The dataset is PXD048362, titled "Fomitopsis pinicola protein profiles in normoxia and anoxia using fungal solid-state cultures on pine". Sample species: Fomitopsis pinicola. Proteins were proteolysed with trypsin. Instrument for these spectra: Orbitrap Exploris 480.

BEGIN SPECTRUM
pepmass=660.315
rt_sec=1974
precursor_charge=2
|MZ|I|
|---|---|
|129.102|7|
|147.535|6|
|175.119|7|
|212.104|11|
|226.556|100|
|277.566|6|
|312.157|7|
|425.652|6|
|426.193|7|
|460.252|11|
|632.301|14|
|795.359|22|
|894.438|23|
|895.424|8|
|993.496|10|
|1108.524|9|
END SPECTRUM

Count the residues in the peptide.
12 residues in total.

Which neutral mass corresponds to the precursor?
1318.615 Da, found by subtracting 1.00728 from the m/z and multiplying the difference by 2.

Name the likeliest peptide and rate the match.
NPDVVYGDGVER - 0.99

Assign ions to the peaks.
y_1 = 175.119, y_4 = 460.252, y_6 = 632.301, y_7 = 795.359, y_8 = 894.438, y_9 = 993.496, y_10 = 1108.524, b_2 = 212.104, b_4 = 426.193, internal-PDV = 312.157

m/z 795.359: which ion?
Ion: y_7. m/z: 795.359. Corresponds to the last 7 residues (YGDGVER), charge 1+.